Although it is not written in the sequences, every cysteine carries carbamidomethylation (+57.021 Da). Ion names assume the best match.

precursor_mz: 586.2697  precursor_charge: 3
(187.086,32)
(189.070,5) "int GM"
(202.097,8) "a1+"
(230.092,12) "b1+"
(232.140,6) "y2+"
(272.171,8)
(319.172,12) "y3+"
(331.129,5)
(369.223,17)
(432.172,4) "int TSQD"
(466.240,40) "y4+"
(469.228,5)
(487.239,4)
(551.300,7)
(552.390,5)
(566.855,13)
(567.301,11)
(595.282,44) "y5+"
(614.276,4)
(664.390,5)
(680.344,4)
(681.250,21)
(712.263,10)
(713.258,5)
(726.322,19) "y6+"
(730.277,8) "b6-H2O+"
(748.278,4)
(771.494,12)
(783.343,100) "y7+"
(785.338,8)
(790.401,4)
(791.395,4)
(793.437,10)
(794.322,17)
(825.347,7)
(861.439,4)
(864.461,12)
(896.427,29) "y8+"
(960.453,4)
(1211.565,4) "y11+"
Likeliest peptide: [Carbamyl]-WTSQDSLLGMEFSGR
Certainty: 99%
Formula: C75H113N21O26S; Calculated monoisotopic mass: 1755.7886 Da; Intensity explained: 55%; Bond coverage: 9 of 14; Protein match: Fatty acid synthase (FASN, P49327); Position in protein: 1592-1606; Observed mass: 1755.787 Da; Stretches of unproven order: T2-Q4, D5-L7, G14-R15

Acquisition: The sample was taken from Homo sapiens. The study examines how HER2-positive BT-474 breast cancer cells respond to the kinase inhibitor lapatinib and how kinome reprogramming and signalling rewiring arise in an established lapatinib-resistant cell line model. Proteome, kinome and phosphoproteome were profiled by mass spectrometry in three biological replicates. Recorded for this sample: strain: BT-474; material: cultured breast cancer cells; extract: full proteome, hydrophilic strong anion exchange fractionation; fraction: 17. The proteins were cleaved with trypsin. Fragmentation by HCD.